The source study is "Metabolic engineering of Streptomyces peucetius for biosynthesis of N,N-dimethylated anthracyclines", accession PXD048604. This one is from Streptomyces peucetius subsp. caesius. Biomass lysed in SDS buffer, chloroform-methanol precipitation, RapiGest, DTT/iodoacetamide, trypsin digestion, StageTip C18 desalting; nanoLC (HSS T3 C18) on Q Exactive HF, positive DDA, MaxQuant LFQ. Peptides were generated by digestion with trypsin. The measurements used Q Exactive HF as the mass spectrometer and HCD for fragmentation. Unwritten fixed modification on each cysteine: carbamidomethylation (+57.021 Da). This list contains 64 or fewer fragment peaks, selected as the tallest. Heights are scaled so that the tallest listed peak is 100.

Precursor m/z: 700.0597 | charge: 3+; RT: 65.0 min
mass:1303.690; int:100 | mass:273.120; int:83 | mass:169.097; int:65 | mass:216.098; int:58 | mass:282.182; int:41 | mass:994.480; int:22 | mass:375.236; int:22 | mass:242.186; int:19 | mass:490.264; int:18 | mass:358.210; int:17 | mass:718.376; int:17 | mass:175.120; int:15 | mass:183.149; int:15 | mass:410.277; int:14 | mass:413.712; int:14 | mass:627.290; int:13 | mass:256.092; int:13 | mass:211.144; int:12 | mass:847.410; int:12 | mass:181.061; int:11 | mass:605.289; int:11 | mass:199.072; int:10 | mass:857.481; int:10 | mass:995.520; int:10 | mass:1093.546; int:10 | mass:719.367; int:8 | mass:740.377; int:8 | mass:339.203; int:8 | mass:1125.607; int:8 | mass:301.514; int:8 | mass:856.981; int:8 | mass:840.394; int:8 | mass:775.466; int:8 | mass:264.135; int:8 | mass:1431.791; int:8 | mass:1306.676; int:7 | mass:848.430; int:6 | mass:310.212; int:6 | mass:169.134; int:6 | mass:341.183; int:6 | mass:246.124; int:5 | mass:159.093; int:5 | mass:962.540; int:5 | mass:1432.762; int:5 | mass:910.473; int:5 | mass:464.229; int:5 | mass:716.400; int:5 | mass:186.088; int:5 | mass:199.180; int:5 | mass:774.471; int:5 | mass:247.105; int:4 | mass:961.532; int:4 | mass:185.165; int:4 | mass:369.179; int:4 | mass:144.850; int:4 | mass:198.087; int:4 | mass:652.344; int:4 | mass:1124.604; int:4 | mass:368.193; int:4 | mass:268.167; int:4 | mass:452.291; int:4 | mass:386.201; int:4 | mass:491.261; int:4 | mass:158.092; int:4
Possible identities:
1) SQGLPALKPIVFELDDSLR 0.99
Mods: none
Calculated mass: 2097.1470 Da
Cleavages seen: 13 of 18
Residues the ladder does not order: S1-Q2, P5-L7, P9-I10, S17-L18
Peak assignments:
m/z 1303.690: y11
m/z 273.120: b3
m/z 169.097: int. PA
m/z 216.098: b2
m/z 282.182: int. LPA
m/z 994.480: y8
m/z 375.236: y3
m/z 242.186: int. LK
m/z 490.264: y4
m/z 358.210: y3-NH3
m/z 718.376: y6
m/z 175.120: y1
m/z 183.149: int. LP-CO
m/z 410.277: int. PALK
m/z 256.092: b3-NH3
m/z 211.144: int. LP
m/z 847.410: y7
m/z 605.289: y5
m/z 199.072: b2-NH3
m/z 857.481: y15^2 isotope
m/z 1093.546: y9
m/z 339.203: int. GLPA
m/z 856.981: y15^2
m/z 1431.791: y12
m/z 310.212: int. PIV
m/z 962.540: b18^2
m/z 716.400: y12^2
m/z 186.088: int. QG
m/z 369.179: b4-NH3
m/z 198.087: b2-H2O
m/z 652.344: y11^2
m/z 368.193: b4-H2O
m/z 268.167: int. GLP
m/z 386.201: b4
m/z 158.092: y1-NH3